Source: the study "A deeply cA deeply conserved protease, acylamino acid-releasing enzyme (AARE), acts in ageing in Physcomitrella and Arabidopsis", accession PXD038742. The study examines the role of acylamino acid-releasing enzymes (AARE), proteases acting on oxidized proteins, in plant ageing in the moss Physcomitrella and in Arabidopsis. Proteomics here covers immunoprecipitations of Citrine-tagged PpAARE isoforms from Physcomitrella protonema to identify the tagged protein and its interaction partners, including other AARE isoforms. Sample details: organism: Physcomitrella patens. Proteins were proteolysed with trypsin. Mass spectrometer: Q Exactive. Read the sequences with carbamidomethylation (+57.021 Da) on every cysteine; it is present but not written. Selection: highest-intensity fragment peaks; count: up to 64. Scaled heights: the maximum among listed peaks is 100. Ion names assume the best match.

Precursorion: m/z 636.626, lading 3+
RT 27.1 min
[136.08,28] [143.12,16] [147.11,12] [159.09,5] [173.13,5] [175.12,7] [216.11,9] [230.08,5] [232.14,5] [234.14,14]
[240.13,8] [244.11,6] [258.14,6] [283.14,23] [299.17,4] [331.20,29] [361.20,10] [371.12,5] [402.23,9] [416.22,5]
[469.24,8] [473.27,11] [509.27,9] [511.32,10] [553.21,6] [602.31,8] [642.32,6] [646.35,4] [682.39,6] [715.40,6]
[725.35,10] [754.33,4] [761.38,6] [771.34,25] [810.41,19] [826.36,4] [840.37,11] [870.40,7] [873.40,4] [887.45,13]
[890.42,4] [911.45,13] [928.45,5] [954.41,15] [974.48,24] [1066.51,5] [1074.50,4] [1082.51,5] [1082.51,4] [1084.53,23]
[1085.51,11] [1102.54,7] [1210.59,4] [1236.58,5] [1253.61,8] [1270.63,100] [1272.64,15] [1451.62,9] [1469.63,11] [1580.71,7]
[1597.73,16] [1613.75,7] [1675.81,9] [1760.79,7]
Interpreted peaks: 136.08 -> immonium Y, 147.11 -> y1, 258.14 -> y2-17, 283.14 -> a2, 509.27 -> y4, 725.35 -> y6, 826.36 -> b6, 840.37 -> y7, 954.41 -> y8, 1082.51 -> y9, 1451.62 -> y12-18, 1469.63 -> y12, 1580.71 -> y13-17, 1597.73 -> y13, 1760.79 -> y14
Proposed peptide: FYKEEEKNDSEFSQK
ID confidence: 0.99
Modified residues: none; Chemical formula: C84H122N20O31; Intensity explained: 24%; Bond coverage: 9 of 14; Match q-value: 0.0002; Source protein: Phosphoglycerate kinase (LOC112281452, A9TC11); Residues: 197-211; Order taken from the database: S10-E11, F12-Q14